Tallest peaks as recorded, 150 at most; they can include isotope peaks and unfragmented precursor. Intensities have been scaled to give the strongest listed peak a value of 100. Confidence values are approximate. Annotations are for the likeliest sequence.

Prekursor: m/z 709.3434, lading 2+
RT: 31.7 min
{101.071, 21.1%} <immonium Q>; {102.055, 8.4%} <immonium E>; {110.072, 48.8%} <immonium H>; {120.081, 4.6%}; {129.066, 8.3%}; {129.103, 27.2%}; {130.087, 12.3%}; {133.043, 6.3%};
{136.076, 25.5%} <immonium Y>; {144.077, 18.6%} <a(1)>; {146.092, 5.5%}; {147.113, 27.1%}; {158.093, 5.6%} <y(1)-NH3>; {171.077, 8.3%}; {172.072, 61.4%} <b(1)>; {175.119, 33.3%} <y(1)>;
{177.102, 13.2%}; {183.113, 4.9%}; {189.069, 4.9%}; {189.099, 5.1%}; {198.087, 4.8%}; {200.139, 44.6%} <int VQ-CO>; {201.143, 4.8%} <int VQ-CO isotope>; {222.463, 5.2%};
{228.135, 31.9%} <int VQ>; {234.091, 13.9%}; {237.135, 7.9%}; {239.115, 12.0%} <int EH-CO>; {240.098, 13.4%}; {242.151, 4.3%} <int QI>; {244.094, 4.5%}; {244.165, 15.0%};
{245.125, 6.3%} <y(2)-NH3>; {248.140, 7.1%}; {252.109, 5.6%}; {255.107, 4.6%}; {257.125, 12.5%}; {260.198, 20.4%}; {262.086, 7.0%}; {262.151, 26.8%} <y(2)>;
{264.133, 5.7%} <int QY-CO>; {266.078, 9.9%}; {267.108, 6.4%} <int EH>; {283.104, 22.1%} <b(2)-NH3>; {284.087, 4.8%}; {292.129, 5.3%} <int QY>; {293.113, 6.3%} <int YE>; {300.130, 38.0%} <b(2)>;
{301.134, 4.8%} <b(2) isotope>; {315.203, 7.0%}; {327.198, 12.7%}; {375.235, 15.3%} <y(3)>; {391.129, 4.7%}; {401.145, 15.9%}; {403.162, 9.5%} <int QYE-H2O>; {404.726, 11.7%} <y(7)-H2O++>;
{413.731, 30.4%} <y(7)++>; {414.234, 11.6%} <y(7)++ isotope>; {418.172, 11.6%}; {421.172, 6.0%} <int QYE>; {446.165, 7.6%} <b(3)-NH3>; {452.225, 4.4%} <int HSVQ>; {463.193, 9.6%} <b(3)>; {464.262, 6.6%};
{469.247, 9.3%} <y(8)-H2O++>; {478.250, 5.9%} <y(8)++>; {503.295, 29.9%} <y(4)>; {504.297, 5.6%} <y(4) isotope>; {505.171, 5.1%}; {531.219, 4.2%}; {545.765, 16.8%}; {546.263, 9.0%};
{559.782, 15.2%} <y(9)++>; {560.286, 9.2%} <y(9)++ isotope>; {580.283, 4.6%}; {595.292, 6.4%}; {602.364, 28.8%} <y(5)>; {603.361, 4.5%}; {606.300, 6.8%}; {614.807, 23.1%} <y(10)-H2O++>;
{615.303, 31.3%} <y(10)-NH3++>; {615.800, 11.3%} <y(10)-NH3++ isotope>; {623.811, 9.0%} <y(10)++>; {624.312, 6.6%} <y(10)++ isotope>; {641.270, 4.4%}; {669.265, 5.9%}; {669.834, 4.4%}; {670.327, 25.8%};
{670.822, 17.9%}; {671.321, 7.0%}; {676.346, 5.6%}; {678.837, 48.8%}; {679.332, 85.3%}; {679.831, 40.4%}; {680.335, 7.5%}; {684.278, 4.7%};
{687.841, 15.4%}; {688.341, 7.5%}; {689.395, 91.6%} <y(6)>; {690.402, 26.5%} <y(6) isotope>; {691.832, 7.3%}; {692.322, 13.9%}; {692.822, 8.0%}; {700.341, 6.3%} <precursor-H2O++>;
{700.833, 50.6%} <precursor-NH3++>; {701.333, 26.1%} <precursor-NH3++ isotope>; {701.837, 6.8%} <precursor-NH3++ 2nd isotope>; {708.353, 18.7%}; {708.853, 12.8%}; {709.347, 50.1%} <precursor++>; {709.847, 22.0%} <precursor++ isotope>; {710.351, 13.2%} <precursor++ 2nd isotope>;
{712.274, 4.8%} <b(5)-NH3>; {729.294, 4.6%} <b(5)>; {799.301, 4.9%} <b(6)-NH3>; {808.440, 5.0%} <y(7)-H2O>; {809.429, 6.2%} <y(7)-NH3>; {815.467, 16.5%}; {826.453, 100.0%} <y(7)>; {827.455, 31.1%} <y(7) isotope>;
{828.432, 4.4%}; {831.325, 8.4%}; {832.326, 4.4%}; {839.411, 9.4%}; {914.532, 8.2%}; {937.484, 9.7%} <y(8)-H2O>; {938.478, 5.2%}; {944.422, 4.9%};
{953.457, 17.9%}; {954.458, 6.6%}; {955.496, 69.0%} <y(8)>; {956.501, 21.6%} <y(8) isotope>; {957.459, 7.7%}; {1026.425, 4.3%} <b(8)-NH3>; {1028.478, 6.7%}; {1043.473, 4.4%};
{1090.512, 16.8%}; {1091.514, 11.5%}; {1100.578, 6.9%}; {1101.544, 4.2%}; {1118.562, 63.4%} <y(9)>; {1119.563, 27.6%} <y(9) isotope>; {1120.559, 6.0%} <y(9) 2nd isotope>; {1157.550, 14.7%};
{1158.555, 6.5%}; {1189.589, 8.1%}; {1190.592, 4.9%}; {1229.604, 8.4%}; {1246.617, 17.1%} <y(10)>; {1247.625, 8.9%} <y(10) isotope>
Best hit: [Carbamyl]-QQYEHSVQISR (99%)
Modified residues: carbamylation on the N-terminus
Chemical formula: C59H92N20O21
Source protein: SEC14-like protein 2 (SEC14L2, O76054)
Neutral mass: 1416.672 Da
Order not fixed by the main ion series: none

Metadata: Taxon: Homo sapiens. Sample details: material: liver tissue; method: LC-MS/MS, Q Exactive HF. Enzymatic digestion was performed using trypsin. Fragmented by HCD.